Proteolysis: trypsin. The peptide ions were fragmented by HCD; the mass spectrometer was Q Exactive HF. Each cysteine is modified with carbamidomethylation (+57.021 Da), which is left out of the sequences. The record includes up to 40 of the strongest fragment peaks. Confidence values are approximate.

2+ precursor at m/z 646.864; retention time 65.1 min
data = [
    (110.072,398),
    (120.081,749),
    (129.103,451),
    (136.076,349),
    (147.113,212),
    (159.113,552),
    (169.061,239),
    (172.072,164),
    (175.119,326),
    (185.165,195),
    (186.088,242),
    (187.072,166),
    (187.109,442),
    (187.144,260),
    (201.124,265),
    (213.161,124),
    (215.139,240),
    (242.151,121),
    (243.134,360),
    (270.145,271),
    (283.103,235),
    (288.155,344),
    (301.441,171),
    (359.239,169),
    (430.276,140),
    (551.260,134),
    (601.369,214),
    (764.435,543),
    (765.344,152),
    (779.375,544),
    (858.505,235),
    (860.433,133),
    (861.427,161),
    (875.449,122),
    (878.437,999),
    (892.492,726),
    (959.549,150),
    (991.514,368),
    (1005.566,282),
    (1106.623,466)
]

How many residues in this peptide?
The peptide has 11 residues.

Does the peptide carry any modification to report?
No modification to report.

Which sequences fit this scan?
#1 SVTIQYIEAIR (confidence 99%)

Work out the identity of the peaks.
* 136.076 = Y immonium
* 159.113 = a_2
* 175.119 = y_1
* 187.109 = b_2
* 270.145 = b_3-H2O
* 288.155 = b_3
* 359.239 = y_3
* 601.369 = y_5
* 764.435 = y_6
* 875.449 = y_7-NH3
* 892.492 = y_7
* 1005.566 = y_8
* 1106.623 = y_9

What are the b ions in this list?
b2 and b3.

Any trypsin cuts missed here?
Count: 0.

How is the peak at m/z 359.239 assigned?
m/z: 359.239 | Ion: y_3 | Description: the last 3 residues (AIR), charge 1+